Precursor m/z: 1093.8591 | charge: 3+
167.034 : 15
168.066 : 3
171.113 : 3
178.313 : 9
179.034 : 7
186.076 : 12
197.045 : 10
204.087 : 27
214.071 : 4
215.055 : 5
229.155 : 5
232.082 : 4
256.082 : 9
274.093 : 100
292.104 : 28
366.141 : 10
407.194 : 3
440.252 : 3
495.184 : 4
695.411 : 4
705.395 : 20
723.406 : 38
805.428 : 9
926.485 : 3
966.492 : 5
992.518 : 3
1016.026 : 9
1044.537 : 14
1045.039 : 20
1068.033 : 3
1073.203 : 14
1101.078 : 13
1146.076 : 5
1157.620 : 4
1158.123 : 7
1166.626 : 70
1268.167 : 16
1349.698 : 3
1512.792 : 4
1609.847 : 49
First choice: no peptide assigned
Observed mass: 3278.555 Da

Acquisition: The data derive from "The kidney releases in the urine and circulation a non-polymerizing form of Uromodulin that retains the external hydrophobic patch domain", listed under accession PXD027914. Sample source (organism): Homo sapiens. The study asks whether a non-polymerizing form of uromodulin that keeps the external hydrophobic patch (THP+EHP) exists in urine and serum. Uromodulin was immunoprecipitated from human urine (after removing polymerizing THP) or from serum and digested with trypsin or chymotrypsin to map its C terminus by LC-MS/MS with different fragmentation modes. Sample conditions: method: Orbitrap Fusion Lumos, chymotrypsin digest, EThcD. Enzyme used for proteolysis: chymotrypsin. MS/MS fragmentation: HCD.